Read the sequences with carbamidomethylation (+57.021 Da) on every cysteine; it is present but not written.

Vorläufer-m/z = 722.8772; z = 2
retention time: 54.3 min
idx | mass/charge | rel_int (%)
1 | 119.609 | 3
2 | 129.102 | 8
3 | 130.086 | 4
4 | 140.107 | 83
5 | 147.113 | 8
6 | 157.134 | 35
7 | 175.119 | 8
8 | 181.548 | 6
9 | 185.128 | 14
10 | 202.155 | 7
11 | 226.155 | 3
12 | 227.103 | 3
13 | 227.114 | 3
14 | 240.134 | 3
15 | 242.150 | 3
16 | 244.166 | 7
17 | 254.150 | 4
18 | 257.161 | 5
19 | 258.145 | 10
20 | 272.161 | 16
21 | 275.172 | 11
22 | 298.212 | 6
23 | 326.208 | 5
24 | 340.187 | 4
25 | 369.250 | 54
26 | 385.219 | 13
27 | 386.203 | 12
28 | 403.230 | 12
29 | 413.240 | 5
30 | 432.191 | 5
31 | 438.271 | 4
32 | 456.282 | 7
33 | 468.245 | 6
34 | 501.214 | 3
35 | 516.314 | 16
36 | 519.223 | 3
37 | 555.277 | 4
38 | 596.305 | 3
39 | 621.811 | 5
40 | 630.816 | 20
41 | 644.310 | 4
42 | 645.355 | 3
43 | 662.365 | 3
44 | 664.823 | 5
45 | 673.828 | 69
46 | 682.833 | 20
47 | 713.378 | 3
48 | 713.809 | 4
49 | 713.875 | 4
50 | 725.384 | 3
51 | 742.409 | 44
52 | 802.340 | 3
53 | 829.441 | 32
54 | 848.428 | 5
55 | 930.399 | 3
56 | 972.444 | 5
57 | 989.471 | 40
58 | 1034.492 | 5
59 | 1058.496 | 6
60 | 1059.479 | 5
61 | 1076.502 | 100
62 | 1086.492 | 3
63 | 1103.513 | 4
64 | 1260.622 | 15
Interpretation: ALK[+56.0262]SCSPELQQK
Match probability: 90%
Mods: propionylation on K3 | Precursor error: +0.5 ppm | Share of listed intensity explained: 68% | Backbone bonds with an ion: 10 of 11 | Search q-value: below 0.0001 | Stretches of unproven order: A1-L2
Fragment annotation: [(1076.502, "y(9)"), (369.250, "b(3)"), (742.409, "y(6)"), (989.471, "y(8)"), (157.134, "a(2)"), (829.441, "y(7)"), (630.816, "y(10)^2"), (272.161, "internal-K[+56.0262]S"), (516.314, "y(4)"), (1260.622, "y(10)"), (185.128, "b(2)"), (385.219, "y(3)-18"), (403.230, "y(3)"), (386.203, "y(3)-17"), (275.172, "y(2)"), (258.145, "y(2)-17"), (129.102, "y(1)-18"), (147.113, "y(1)"), (456.282, "b(4)"), (244.166, "internal-K[+56.0262]S-28"), (468.245, "internal-PELQ"), (298.212, "internal-LK[+56.0262]"), (1058.496, "y(9)-18"), (1059.479, "y(9)-17"), (621.811, "y(10)-18^2"), (257.161, "y(2)-18"), (432.191, "internal-K[+56.0262]SC"), (972.444, "y(8)-17"), (254.150, "internal-K[+56.0262]S-18"), (713.875, "precursor-18^2"), (438.271, "b(4)-18"), (340.187, "internal-PEL"), (130.086, "y(1)-17"), (725.384, "y(6)-17"), (227.103, "internal-PE"), (596.305, "internal-PELQQ"), (519.223, "internal-K[+56.0262]SCS"), (645.355, "y(5)"), (242.150, "internal-LQ")]

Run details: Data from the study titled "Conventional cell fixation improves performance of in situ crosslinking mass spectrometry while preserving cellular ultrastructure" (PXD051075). Species in the dataset: Escherichia coli and Homo sapiens. Sample details: strain: A549; material: cells; treatment: no fixation; dose: 1 mM labeling reagent; time: 30 min labeling; medium: Ham's F-12K with 10% FBS. Proteins were cut into peptides with trypsin. How were the spectra acquired? On Orbitrap Eclipse, using HCD.